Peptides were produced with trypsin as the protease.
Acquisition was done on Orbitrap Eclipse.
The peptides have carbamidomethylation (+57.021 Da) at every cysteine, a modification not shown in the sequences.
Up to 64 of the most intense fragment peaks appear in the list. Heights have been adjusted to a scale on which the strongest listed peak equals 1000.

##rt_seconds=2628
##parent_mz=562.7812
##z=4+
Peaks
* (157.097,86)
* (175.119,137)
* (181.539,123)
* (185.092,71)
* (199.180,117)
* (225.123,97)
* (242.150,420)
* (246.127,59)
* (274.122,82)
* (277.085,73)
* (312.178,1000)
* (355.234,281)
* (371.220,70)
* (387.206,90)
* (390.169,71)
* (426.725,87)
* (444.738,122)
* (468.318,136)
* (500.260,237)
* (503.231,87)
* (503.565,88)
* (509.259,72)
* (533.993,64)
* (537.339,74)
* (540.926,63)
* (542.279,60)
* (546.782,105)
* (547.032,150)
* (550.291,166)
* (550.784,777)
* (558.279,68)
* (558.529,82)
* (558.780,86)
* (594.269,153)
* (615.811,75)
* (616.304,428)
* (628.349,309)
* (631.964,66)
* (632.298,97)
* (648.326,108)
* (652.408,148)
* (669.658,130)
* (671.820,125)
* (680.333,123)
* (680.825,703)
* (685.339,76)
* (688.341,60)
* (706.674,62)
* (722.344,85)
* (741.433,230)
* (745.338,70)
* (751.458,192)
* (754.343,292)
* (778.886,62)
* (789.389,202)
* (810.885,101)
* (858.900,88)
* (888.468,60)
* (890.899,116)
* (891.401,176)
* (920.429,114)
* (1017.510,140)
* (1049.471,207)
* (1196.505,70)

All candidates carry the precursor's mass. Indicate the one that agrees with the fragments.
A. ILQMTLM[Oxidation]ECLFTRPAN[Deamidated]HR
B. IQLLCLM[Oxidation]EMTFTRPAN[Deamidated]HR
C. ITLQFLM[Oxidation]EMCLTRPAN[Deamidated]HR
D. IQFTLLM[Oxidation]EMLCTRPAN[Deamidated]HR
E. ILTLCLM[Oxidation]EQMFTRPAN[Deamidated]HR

B, IQLLCLM[Oxidation]EMTFTRPAN[Deamidated]HR. Matched ions (b and y): 6 for A, 22 for B, 3 for C, 5 for D and 4 for E.

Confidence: 95%
Fragment ions: 175.119 y1 +R | 312.178 y2 +H | 426.725 y7++ | 500.260 y8++ +F | 550.784 y9++ +T | 616.304 y10++ +M | 680.825 y11++ +E | 754.343 y12++ +M[Oxidation] | 503.231 y12+++ | 810.885 y13++ +L | 540.926 y13+++ | 890.899 y14++ +C | 594.269 y14+++ | 631.964 y15+++ +L | 669.658 y16+++ +L | 242.150 b2 +IQ | 355.234 b3 +L | 468.318 b4 +L | 628.349 b5 +C | 741.433 b6 +L | 888.468 b7 +M[Oxidation] | 1017.510 b8 +E | 671.820 y11-H2O++ | 722.344 y12-CH4SO++ | 745.338 y12-H2O++ | 778.886 y13-CH4SO++ | 858.900 y14-CH4SO++ | 225.123 b2-NH3 | 546.782 precursor-CH4SO++++ | 558.279 precursor-H2O++++ | 558.529 precursor-NH3++++ | 246.127 internal-LC-CO | 274.122 internal-LC | 277.085 internal-M[Oxidation]E | 387.206 internal-LLC | 390.169 internal-LM[Oxidation]E | 503.565 y12+++ 13C | 547.032 precursor-CH4SO++++ 13C | 558.780 precursor-NH3++++ 13C | 632.298 y15+++ 13C | 891.401 y14++ 13C